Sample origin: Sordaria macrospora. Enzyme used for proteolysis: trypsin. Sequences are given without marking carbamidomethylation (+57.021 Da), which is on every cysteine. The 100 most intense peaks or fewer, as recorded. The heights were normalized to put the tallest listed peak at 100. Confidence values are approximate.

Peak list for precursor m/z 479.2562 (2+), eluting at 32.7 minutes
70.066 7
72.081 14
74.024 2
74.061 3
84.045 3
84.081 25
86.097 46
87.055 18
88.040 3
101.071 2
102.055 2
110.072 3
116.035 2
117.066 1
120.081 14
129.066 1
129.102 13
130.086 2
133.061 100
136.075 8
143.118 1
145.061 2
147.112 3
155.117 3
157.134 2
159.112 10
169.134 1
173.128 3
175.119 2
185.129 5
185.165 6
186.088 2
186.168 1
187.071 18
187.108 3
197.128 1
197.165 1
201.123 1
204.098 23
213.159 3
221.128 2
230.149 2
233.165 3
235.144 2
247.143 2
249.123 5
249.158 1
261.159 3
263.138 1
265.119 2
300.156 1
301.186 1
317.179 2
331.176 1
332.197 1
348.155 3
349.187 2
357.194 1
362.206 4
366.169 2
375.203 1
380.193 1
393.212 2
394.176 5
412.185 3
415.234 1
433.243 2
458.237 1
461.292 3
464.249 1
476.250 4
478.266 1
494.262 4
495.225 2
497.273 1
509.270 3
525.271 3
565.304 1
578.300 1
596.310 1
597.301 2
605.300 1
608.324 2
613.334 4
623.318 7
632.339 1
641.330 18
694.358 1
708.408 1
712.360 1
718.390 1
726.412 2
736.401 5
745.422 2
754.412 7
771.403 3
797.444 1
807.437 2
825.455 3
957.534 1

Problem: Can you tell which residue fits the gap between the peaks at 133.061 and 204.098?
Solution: The gap comes to 71.037. The residue that fits is alanine (A), residue mass 71.037.

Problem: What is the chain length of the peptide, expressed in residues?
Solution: A total of 8 residues.

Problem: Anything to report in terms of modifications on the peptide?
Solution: No, none to report.

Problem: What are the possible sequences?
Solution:
1. KTYTFLAN - almost certain, 99%

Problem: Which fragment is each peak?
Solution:
y1 133.06
y2 204.10
y3 317.18
y4 464.25
b2 230.15
b3 393.21
b4 494.26
b5 641.33
b6 754.41
b7 825.46
y1-NH3 116.04
y2-H2O 186.09
y2-NH3 187.07
y3-NH3 300.16
b3-H2O 375.20
b4-H2O 476.25
b5-H2O 623.32
b6-H2O 736.40
b7-H2O 807.44
a5 613.33
int. LA-CO 157.13
int. LA 185.13
int. TF-CO 221.13
int. FL-CO 233.17
int. TF 249.12
int. FL 261.16
int. TY 265.12
int. FLA 332.20
int. TFL 362.21
int. YTF-H2O 394.18
int. YTF 412.19
int. TFLA 433.24
int. YTFL 525.27
imm(T) 74.06
imm(K-NH3) 84.08
imm(L/I) 86.10
imm(N) 87.06
imm(F) 120.08
imm(Y) 136.08

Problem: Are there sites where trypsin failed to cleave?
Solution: 1 (after K1).

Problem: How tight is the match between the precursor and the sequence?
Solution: The calculated m/z equals 479.2556; accordingly, the error equals +1.2 ppm.